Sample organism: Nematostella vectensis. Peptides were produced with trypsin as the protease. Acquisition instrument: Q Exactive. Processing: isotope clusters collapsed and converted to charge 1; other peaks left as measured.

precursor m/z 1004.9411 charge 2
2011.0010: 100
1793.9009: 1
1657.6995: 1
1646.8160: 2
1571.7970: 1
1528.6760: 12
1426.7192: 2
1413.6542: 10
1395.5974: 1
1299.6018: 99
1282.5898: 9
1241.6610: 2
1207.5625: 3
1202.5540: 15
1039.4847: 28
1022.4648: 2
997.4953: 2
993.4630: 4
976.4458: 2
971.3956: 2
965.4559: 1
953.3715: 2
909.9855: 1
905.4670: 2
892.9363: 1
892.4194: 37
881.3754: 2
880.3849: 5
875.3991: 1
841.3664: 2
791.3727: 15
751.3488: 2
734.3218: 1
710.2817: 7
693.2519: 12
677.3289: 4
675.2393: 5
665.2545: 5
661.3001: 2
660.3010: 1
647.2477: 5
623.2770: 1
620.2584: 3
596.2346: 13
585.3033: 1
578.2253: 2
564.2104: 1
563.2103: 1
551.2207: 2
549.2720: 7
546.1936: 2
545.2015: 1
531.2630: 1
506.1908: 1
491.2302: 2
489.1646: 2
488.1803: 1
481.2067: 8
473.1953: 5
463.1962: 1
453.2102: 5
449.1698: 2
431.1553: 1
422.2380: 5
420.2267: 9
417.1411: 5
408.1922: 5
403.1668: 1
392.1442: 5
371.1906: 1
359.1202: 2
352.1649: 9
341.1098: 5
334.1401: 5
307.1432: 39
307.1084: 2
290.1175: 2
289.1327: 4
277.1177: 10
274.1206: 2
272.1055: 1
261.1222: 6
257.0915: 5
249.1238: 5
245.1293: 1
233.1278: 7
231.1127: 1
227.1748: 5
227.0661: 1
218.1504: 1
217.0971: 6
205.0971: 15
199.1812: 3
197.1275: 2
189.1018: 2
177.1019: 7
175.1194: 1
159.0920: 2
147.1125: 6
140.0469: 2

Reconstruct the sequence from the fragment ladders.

Precursor m/z 1004.9411 at 2+ works out to 2007.868 Da neutral mass.

In the y series, reading runs from the C-terminus and begins at water plus a proton (19.018):
y1 147.1125: +128.0947 = K
y2 307.1432: +160.0307 = C(+57.02)
y3 420.2267: +113.0835 = L/I
y4 549.2720: +129.0453 = E
y5 677.3289: +128.0569 = Q
y6 791.3727: +114.0438 = N
y7 892.4194: +101.0467 = T
y8 1039.4847: +147.0653 = F
y9 1202.5540: +163.0693 = Y
y10 1299.6018: +97.0478 = P
y11 1413.6542: +114.0524 = N
y12 1528.6760: +115.0218 = D
y13 1657.6995: +129.0235 = E
From the last y ion up to MH+: 351.18 = an open gap

b series (read from the N-terminus; start 1.007, a proton):
b2 205.0971: +204.0898 = a mass that would fit F + G
b3 352.1649: +147.0678 = F
b4 481.2067: +129.0418 = E
b5 596.2346: +115.0279 = D
b6 710.2817: +114.0471 = N

Result: [gap 204.0898]FEDNPYFTNQELC(+57.02)K, incomplete where a mass is shown. Mass does not tell L from I, so L stands for either.

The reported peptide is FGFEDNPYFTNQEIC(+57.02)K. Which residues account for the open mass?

FG weighs 204.090, for the gap of 204.0898.
Whole peptide: calculated 2007.867 Da, measured 2007.868.

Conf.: almost certain
Peak assignments: [(1299.6018, "y10"), (307.1432, "y2"), (892.4194, "y7"), (1039.4847, "y8"), (205.0971, "b2"), (1202.5540, "y9"), (791.3727, "y6"), (596.2346, "b5"), (693.2519, "b6-NH3"), (1528.6760, "y12"), (1413.6542, "y11"), (277.1177, "FE internal"), (1282.5898, "y10-NH3"), (420.2267, "y3"), (352.1649, "b3"), (481.2067, "b4"), (177.1019, "a2"), (710.2817, "b6"), (549.2720, "y4"), (233.1278, "PY-CO internal"), (261.1222, "PY internal"), (147.1125, "y1"), (473.1953, "TNQE internal"), (334.1401, "GFE internal"), (453.2102, "a4"), (249.1238, "FT internal"), (392.1442, "FED internal"), (408.1922, "PYF internal"), (341.1098, "EDN-H2O internal"), (289.1327, "y2-H2O"), (677.3289, "y5"), (274.1206, "IC(+57.02) internal"), (578.2253, "b5-H2O"), (449.1698, "GFED internal"), (953.3715, "b8-NH3"), (1022.4648, "y8-NH3"), (359.1202, "EDN internal"), (290.1175, "y2-NH3"), (531.2630, "y4-H2O"), (506.1908, "FEDN internal"), (1657.6995, "y13"), (463.1962, "b4-H2O"), (660.3010, "y5-NH3"), (403.1668, "EIC(+57.02) internal"), (371.1906, "QEI internal"), (875.3991, "y7-NH3"), (231.1127, "FT-H2O internal")]